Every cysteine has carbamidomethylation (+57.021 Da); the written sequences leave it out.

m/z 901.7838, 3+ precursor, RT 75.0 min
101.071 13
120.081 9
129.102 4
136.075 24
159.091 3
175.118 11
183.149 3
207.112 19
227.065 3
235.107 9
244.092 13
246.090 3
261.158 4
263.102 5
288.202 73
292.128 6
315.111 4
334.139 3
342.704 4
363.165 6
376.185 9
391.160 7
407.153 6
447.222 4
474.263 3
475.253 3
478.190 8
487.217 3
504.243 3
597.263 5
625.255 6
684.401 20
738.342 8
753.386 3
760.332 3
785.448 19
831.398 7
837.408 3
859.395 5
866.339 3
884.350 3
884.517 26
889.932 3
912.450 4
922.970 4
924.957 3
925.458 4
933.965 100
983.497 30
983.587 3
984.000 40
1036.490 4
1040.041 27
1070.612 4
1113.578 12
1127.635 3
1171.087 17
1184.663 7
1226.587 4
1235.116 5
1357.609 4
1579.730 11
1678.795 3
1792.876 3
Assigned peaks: -
Proposed peptide: unassigned
Neutral mass: 2702.330 Da

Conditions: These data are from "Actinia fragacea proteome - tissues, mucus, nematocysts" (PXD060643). Organism of origin: Actinia fragacea. Sample details: material: nematocysts; extract: SDT buffer protein extract, trypsin digest. Digestion protease: trypsin. Instrument for these spectra: Q Exactive HF.